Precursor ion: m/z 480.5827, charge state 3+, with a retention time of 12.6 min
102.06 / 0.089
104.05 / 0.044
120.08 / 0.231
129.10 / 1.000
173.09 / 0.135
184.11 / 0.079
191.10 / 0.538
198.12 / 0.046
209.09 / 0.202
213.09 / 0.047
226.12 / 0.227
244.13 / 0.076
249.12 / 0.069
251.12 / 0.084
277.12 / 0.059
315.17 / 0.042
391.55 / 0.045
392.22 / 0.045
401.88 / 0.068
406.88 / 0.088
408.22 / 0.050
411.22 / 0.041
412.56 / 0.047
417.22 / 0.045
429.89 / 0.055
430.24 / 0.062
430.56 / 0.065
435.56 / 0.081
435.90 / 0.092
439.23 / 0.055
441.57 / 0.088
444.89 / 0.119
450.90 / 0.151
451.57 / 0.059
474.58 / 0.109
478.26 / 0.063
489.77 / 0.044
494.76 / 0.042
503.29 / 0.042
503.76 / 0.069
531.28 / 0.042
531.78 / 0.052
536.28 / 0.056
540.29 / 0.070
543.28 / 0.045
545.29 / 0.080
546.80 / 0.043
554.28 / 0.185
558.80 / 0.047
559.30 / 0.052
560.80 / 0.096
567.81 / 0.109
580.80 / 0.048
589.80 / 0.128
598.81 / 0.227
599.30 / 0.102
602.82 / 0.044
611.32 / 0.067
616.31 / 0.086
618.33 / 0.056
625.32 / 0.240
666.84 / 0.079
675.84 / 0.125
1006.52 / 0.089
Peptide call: DKADRKKMFETA, 0.90
Modified residues: none; Theoretical neutral mass: 1438.7238 Da; Precursor error: +1.7 ppm; Matched intensity: 40%; Bonds covered: 5 of 11; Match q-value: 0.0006; Protein: Troponin I (B9VJM2); Location: 160-171; Neutral mass: 1438.726 Da; Order not shown by the fragments: D1-K2, D4-F9
Annotated peaks: 191.10 -> y(2), 598.81 -> y(10)^2, 244.13 -> b(2), 315.17 -> b(3), 560.80 -> b(9)^2, 625.32 -> b(10)^2, 675.84 -> b(11)^2, 173.09 -> y(2)-H2O, 554.28 -> y(9)-H2O^2, 589.80 -> y(10)-H2O^2, 226.12 -> b(2)-H2O, 478.26 -> b(8)-H2O^2, 616.31 -> b(10)-H2O^2, 666.84 -> b(11)-H2O^2, 474.58 -> p-H2O^3, 102.06 -> imm E, 104.05 -> imm M, 120.08 -> imm F

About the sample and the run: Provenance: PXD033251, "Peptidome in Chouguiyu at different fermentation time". The sample comes from Siniperca chuatsi. The sample: material: fermented fish (Chouguiyu); treatment: spontaneous fermentation; time: 8 days fermentation; extract: peptide extract (0.01 M HCl, ethanol deproteinised). These are peptides measured without any protease digest. Run on Q Exactive HF, fragmented with HCD.